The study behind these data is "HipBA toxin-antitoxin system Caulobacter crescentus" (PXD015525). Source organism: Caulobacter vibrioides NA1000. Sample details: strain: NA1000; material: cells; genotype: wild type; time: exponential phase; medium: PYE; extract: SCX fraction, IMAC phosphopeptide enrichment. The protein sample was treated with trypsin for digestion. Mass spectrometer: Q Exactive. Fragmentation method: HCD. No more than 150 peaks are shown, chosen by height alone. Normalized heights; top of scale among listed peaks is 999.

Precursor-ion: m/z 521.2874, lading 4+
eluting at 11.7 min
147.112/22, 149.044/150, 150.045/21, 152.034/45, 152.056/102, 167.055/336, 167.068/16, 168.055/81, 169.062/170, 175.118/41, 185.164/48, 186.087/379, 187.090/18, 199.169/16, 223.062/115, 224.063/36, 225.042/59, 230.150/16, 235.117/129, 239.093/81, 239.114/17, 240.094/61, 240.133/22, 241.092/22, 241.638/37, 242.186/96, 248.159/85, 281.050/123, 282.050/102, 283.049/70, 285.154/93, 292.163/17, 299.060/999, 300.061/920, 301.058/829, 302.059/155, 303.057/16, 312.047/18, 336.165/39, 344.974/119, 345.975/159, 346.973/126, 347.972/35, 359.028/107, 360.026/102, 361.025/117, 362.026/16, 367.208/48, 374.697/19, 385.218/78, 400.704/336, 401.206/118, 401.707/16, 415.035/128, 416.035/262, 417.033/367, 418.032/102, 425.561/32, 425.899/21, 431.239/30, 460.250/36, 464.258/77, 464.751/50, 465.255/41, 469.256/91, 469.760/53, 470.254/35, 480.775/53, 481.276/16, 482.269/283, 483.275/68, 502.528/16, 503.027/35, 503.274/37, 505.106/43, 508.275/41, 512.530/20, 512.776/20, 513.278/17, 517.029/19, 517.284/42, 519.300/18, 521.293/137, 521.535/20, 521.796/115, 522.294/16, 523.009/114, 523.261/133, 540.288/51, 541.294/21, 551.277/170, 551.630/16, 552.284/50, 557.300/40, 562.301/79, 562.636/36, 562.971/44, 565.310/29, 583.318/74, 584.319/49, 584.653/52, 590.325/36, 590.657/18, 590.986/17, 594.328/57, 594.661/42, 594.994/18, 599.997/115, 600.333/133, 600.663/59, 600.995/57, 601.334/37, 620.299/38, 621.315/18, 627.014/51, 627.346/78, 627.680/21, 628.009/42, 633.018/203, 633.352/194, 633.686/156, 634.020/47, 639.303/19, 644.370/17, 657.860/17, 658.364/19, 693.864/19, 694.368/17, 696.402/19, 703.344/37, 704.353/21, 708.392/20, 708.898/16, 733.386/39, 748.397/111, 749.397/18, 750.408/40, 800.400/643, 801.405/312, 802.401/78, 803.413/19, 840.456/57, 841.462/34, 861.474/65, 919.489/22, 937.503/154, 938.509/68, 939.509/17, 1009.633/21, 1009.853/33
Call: KREVAFGPDTLTALFSTTK - 90%
Mass error: +2.3 ppm | Explained intensity: 7% | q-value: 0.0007 | Protein match: Esterase (B7Z12_04680, A0A258DB90) | Location: 53-71
Explained peaks:
147.112 y1
248.159 y2
583.318 y5
292.163 y5²⁺
696.402 y6
551.277 b10²⁺
658.364 b12²⁺
693.864 b13²⁺
750.408 b14²⁺
230.150 y2-H2O
482.269 y9-H2O²⁺
590.325 y11-H2O²⁺
517.029 p-NH3⁴⁺
517.284 p-NH3⁴⁺ 13C
584.319 y5 13C
694.368 b13²⁺ 13C